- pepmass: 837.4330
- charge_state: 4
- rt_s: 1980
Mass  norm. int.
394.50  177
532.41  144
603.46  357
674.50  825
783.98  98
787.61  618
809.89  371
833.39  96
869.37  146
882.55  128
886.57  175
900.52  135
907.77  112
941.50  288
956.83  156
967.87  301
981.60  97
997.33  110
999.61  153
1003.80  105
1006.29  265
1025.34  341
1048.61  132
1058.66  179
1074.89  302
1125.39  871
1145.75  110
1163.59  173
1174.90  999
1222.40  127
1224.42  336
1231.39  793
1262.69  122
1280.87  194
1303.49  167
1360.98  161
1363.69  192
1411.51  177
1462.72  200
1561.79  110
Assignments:
532.41	y4
603.46	y5
674.50	y6
787.61	y7
394.50	y7(2+)
886.57	y8
1058.66	y10
967.87	y18(2+)
1025.34	y19(2+)
1074.89	y20(2+)
1125.39	y21(2+)
1174.90	y22(2+)
1224.42	y23(2+)
1303.49	y25(2+)
1360.98	y26(2+)
1411.51	y27(2+)
941.50	y27(3+)
900.52	b9
999.61	b10
956.83	b19(2+)
1006.29	b20(2+)
1231.39	b24(2+)
1280.87	b25(2+)
882.55	b9-H2O
981.60	b10-H2O
1222.40	b24-H2O(2+)
1363.69	b27-H2O(2+)
869.37	y25(3+) or b17-H2O(2+)
997.33	b20-H2O(2+) or y29-H2O(3+)
833.39	precursor-H2O(4+)
Call: LPESVTDGTVVTVDGERGVVYDGDVIAATQKR
Reliability: very strong, 99%
Formula: C143H236N40O52; Mass error: -0.7 ppm; Intensity explained: 85%; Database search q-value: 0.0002; Residues whose order the peaks leave open: L1-V5, G8-T9, G15-V19, Y21-D22, G23-D24, T29-R32

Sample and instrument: The study cultivates the Antarctic nanohaloarchaeon Candidatus Nanohaloarchaeum antarcticus and shows it depends on the haloarchaeal host Halorubrum lacusprofundi. Proteomics of an enrichment co-culture rich in the nanohaloarchaeon assessed its metabolic pathways and the very large SPEARE protein. Protein from one culture was separated by gel electrophoresis into molecular-weight slices, and each slice was analysed. Conditions of this sample: run type: fraction series; organism: Candidatus Nanohaloarchaeum antarcticus with Halorubrum lacusprofundi (enrichment co-culture); material: cells (whole cell protein extract); extract: SDS-PAGE gel slice, in-gel trypsin digest; fraction: gel slice 52-95 kDa. Enzymatic digestion was performed using trypsin. What were the spectra measured on? Orbitrap Fusion Lumos. MS2 resolution: low (0.5 m/z tolerance).